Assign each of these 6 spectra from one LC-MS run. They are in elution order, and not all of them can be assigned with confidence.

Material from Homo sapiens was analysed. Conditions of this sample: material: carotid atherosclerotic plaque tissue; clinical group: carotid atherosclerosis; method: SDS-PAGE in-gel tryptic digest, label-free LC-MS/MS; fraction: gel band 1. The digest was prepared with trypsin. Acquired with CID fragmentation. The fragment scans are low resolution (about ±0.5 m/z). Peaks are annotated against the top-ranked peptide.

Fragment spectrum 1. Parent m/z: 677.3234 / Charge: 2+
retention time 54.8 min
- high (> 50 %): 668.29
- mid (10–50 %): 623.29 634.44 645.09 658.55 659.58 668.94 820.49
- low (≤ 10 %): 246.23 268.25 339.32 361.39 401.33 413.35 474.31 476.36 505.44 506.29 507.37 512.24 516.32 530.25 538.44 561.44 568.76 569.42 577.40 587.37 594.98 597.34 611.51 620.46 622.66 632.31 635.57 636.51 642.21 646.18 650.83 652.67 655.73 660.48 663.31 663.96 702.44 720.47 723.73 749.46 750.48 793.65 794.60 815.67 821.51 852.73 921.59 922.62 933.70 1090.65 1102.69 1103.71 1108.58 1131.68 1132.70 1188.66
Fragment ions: 246.23 [y2+]; 476.36 [y4+]; 577.40 [y5+]; 634.44 [y6+]; 820.49 [y8+]; 921.59 [y9+]; 1131.68 [y11+]; 1188.66 [y12+]; 720.47 [b7+]; 1108.58 [b11+]; 516.32 [b5-H2O+]; 587.37 [b6-H2O+]; 702.44 [b7-H2O+]; 1090.65 [b11-H2O+]; 506.29 [a5+]; 668.29 [parent-H2O++]; 635.57 [y6+ iso1]; 821.51 [y8+ iso1]; 922.62 [y9+ iso1]; 1132.70 [y11+ iso1]
Candidates, best first: {"[Formyl]-HGPLTADGTTEAR": "85%", "something else": "15%"}
Molecular formula: C55H88N18O22; Precursor error: +0.1 ppm; Order not shown by the fragments: P3-L4, A6-D7, T10-E11, A12-R13

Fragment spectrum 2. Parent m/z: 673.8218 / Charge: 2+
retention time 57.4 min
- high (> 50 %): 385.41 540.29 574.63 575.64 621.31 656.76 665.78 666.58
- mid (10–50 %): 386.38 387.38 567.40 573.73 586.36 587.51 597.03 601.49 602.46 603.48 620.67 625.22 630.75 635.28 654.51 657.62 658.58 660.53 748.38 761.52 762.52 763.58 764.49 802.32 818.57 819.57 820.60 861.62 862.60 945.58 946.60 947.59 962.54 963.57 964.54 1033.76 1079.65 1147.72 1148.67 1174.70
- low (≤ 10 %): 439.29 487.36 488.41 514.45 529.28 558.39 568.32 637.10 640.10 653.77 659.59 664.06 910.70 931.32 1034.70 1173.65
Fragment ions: 385.41 [y3+]; 514.45 [y4+]; 601.49 [y5+]; 761.52 [y6+]; 573.73 [y9++]; 487.36 [b4+]; 586.36 [b5+]; 962.54 [b8+]; 665.78 [parent-NH3++]
Candidates, best first: {"VTND[Carbamidomethyl]VC[Carbamidomethyl]SEPLR": "35%", "something else": "65%"}

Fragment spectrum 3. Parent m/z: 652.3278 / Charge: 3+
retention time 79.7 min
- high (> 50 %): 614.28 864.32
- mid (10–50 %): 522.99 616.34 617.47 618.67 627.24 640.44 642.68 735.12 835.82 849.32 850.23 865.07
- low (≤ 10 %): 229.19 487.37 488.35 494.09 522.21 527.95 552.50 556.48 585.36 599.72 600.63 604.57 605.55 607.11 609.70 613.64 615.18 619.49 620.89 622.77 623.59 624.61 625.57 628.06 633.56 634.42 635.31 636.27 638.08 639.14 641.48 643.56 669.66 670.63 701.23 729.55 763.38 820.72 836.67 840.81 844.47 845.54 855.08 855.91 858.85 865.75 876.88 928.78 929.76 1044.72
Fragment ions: 487.37 [y5+]; 616.34 [y6+]; 844.47 [y8+]; 585.36 [y11++]; 820.72 [y15++]; 864.32 [y16++]; 928.78 [y17++]; 229.19 [b2+]; 556.48 [b10++]; 614.28 [y12++ or b11++]; 845.54 [y8+ iso1]
Candidates, best first: {"VESD[Carbamidomethyl]LKGPEVDIEGPEGK": "65%", "something else": "35%"}

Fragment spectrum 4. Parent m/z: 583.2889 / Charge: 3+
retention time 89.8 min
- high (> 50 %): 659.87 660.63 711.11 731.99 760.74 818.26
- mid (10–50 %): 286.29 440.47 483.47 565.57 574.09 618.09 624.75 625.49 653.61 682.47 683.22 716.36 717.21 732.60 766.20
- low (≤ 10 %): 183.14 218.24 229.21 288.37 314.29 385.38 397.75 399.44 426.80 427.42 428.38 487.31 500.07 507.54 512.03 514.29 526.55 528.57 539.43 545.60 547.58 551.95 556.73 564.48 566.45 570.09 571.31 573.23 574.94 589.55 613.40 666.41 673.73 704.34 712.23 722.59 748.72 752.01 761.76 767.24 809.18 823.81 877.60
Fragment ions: 218.24 [y2+]; 487.31 [y5+]; 426.80 [y8++]; 483.47 [y9++]; 618.09 [y11++]; 653.61 [y12++]; 711.11 [y13++]; 760.74 [y14++]; 507.54 [y14+++]; 818.26 [y15++]; 229.21 [b2+]; 514.29 [b5+]; 659.87 [b12++]; 766.20 [b14++]
Candidates, best first: {"IDVDAPD[Carbamidomethyl]IDIHGPDAK": "30%", "ID[Carbamidomethyl]VDAPDIDIHGPDAK": "20%", "IDVDAPDIDIH[Carbamidomethyl]GPDAK": "5%", "IDVDAPDID[Carbamidomethyl]IHGPDAK": "5%", "something else": "40%"}
The peaks do not settle the modification site.

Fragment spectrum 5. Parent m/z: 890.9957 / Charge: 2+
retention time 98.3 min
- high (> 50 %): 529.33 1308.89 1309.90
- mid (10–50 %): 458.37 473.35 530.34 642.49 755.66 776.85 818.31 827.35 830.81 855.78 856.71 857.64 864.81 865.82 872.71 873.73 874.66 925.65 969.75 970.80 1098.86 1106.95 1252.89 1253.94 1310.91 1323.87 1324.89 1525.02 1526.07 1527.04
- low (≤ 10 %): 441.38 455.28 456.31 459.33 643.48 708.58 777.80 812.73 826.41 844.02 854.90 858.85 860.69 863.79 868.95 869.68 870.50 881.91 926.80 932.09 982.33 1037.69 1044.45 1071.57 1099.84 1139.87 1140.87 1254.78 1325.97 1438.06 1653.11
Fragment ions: 458.37 [y3+]; 529.33 [y4+]; 642.49 [y5+]; 755.66 [y6+]; 856.71 [y7+]; 969.75 [y8+]; 1098.86 [y9+]; 1308.89 [y11+]; 1438.06 [y12+]; 1525.02 [y13+]; 1653.11 [y14+]; 827.35 [y14++]; 473.35 [b4+]; 925.65 [b8+]; 1139.87 [b10+]; 1252.89 [b11+]; 1323.87 [b12+]; 441.38 [y3-NH3+]; 455.28 [b4-H2O+]; 459.33 [y3+ iso1]; 530.34 [y4+ iso1]; 643.48 [y5+ iso1]; 857.64 [y7+ iso1]; 926.80 [b8+ iso1]; 1099.84 [y9+ iso1]; 1140.87 [b10+ iso1]; 1253.94 [b11+ iso1]; 1309.90 [y11+ iso1]; 1324.89 [b12+ iso1]; 1526.07 [y13+ iso1]
Candidates, best first: {"KQSEPLEITLLAPE[Carbamidomethyl]R": "70%", "something else": "30%"}

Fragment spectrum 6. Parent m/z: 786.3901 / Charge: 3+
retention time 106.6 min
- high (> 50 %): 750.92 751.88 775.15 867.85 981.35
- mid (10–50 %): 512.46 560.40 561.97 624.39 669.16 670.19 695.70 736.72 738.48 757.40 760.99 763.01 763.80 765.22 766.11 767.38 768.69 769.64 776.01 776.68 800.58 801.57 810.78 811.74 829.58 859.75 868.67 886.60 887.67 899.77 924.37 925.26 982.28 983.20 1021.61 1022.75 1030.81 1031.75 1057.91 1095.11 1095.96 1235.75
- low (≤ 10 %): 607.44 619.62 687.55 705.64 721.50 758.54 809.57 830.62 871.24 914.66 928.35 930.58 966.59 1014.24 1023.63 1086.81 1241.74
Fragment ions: 560.40 [y4+]; 829.58 [y6+]; 886.60 [y7+]; 512.46 [y8++]; 561.97 [y9++]; 619.62 [y10++]; 669.16 [y11++]; 775.15 [y13++]; 810.78 [y14++]; 867.85 [y15++]; 924.37 [y16++]; 981.35 [y17++]; 1030.81 [y18++]; 687.55 [y18+++]; 1095.11 [y19++]; 763.01 [y20+++]; 624.39 [b6+]; 738.48 [b7+]; 809.57 [b8+]; 1235.75 [b12+]; 736.72 [b14++]; 765.22 [b15++]; 899.77 [b17++]; 1021.61 [b10+ or y18-H2O++]; 830.62 [y6+ iso1]
Candidates, best first: {"APEVNLNAPDVDVHGPD[Carbamidomethyl]WNLK": "60%", "APEVNLNAPDVDVH[Carbamidomethyl]GPDWNLK": "10%", "something else": "30%"}
The peaks do not settle the modification site.